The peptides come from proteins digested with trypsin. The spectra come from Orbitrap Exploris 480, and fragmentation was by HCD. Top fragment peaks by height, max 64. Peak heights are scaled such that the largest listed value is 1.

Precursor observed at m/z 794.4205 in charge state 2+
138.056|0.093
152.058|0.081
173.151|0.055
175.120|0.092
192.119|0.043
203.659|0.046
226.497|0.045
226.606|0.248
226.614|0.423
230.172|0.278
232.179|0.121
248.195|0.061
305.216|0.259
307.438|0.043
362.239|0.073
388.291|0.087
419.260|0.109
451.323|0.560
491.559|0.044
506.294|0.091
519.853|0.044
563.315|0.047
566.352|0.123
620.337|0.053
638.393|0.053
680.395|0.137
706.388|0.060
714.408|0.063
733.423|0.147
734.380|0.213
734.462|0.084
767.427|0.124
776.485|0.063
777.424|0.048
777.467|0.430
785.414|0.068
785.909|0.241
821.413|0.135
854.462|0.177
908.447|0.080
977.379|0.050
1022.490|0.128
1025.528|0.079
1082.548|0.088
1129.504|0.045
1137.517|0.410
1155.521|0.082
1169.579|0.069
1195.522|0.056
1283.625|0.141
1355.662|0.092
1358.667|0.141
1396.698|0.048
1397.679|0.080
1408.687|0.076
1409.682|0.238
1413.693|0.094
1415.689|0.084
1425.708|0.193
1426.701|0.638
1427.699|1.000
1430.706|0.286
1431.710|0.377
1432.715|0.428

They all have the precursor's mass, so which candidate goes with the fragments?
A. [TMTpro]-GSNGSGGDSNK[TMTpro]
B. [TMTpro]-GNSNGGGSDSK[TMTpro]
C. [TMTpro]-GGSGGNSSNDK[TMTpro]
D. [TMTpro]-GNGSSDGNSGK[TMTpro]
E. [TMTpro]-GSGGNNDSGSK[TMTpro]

It is C, [TMTpro]-GGSGGNSSNDK[TMTpro]. Matched b and y ion counts: 8 for A, 7 for B, 18 for C, 4 for D and 7 for E.

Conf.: 99%
Interpreted peaks:
305.216 → cleaved tag
362.239 → b1
419.260 → b2
451.323 → y1
506.294 → b3
563.315 → b4
566.352 → y2
620.337 → b5
680.395 → y3
706.388 → a6
734.380 → b6
767.427 → y4
785.414 → precursor-H2O(2+)
785.909 → precursor-NH3(2+)
821.413 → b7
854.462 → y5
908.447 → b8
1022.490 → b9
1025.528 → y7
1082.548 → y8
1137.517 → b10
1169.579 → y9